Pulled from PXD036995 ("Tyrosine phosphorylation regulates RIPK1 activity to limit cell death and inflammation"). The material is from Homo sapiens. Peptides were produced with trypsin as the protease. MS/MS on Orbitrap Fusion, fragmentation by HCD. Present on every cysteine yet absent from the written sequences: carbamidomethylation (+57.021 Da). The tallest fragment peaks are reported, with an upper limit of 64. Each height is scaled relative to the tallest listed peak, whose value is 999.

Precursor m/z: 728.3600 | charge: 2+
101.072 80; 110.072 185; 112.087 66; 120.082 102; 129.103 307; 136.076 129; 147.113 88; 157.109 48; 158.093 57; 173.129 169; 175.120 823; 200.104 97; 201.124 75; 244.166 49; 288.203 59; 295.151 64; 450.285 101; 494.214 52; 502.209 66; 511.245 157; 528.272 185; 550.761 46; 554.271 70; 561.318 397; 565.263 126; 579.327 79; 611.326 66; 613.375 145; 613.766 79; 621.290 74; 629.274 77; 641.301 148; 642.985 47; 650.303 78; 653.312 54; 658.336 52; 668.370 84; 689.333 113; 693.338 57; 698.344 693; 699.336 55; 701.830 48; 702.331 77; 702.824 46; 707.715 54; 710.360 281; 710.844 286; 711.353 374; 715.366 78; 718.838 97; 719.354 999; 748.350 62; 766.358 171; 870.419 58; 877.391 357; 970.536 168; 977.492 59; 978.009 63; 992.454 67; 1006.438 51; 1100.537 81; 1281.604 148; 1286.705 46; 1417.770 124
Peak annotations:
y1 +R 175.120
y3 +FK 450.285
y4 +E 579.327
y7 +FVE(ca) 992.454
y8++ +H 565.263
b5 611.326
b7 +VE(ca) 877.391
b8 +E 1006.438
b10 +FK 1281.604
b10++ 641.301
y1-H2O 157.109
y1-NH3 158.093
y4-H2O 561.318
y9-NH3++ 613.766
prec-H2O++ 719.354
Imm-H 110.072
Imm-R-NH3 112.087
Imm-F 120.082
Proposed sequence: LVNHFVEEFKR with a calcium ion in place of two protons (+37.947 Da); the site is not settled
Posterior probability: 0.90
Source protein: Heat shock 70 kDa protein 1A (HSPA1A, P0DMV8) | Measured neutral mass: 1454.705 Da